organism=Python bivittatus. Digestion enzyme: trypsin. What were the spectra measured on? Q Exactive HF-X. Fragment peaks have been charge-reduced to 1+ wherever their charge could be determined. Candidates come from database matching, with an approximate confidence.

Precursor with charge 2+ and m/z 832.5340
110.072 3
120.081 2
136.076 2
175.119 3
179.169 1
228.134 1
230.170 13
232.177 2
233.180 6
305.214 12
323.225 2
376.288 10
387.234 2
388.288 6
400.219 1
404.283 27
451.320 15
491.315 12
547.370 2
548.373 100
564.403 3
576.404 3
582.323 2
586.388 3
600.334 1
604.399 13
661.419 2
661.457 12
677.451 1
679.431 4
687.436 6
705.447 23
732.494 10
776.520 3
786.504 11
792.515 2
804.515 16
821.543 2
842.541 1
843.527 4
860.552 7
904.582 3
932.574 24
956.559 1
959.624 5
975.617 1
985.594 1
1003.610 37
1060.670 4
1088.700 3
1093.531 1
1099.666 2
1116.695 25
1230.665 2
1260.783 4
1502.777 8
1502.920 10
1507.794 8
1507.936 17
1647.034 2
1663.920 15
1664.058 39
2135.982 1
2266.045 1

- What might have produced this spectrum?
  [TMTpro]-VSLTVQALPK[TMTpro] [99%]

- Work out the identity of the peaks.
  y2 at 548.373; precursor at 1664.058; b7 at 1003.610; b1 at 404.283; b8 at 1116.695; b6 at 932.574; b4 at 705.447; b5 at 804.515; y1 at 451.320; b3 at 604.399; cleaved tag at 305.214; b2 at 491.315; y3 at 661.457; b5-H2O at 786.504; a1 at 376.288; y4 at 732.494; y5 at 860.552; b4-H2O at 687.436; y6 at 959.624; y9 at 1260.783; y5-NH3 at 843.527; y7 at 1060.670; b3-H2O at 586.388; a3 at 576.404; a8 at 1088.700; a5 at 776.520; a6 at 904.582; b8-NH3 at 1099.666; a7 at 975.617; a4 at 677.451; b7-H2O at 985.594; int VQ at 228.134; int TVQA at 400.219

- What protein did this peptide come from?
  Basement membrane-specific heparan sulfate proteoglycan core protein (HSPG2, A0A9F5JAX4), residues 3578 to 3587.

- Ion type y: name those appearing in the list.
  y1, y2, y3, y4, y5, y6, y7 and y9.

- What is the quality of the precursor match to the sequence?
  Calculated m/z: 832.5337; error: +0.3 ppm.

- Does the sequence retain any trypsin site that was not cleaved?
  There are none.